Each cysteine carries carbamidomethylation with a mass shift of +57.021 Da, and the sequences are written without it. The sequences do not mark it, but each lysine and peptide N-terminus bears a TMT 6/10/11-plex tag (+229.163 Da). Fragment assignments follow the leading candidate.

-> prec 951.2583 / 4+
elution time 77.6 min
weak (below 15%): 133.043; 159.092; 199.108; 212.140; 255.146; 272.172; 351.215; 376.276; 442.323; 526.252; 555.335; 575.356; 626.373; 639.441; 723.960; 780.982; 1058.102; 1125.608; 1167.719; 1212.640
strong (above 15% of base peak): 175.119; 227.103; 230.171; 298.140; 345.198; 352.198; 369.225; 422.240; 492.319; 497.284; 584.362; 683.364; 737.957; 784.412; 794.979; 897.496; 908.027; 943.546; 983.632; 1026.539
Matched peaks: 175.119: y1; 272.172: y2; 369.225: y3; 497.284: y4; 683.364: y5; 784.412: y6; 897.496: y7; 1026.539: y8; 1125.608: y9; 1212.640: y10; 345.198: b1; 555.335: b3; 626.373: b4; 983.632: b5; 492.319: b5++; 1167.719: b7; 584.362: b7++; 737.957: b10++; 794.979: b11++; 908.027: b13++; 943.546: b14++; 255.146: y2-NH3; 351.215: y3-H2O; 352.198: y3-NH3; 575.356: b7-H2O++; 199.108: internal PE-CO; 227.103: internal PE; 298.140: internal PEA; 422.240: internal PPIN; 526.252: internal PEAID; 639.441: internal PIAK; 133.043: Imm-C(cam); 159.092: Imm-W; 230.171: intact tag
Suggested sequence: DPIAKPSPPINPEAIDTTCNSVELTWQPPR (confidence 0.99)
Modifications: only the fixed ones; Formula: C163[13C]8H271N41[15N]2O52S; Theoretical neutral mass: 3800.9813 Da; Intensity explained: 93%; Backbone bonds with an ion: 19 of 29; From protein: Titin (Ttn, A2ASS6); Organism: Mus musculus; Measured neutral mass: 3801.004 Da; Order not fixed by the main ion series: P2-I3, P6-S7, P8-I10, P12-E13, I15-N20

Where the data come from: Sample organism: Mus musculus. Proteomics of mouse muscle with chronic mTORC1 stimulation through muscle-specific Tsc1 deletion, with or without PKB/Akt stimulation, compared with controls. The study tests how mTORC1 drives ubiquitin-proteasome system stimulation and muscle atrophy. The peptides result from digestion with trypsin. The mass spectrometer used for acquisition was Q Exactive HF.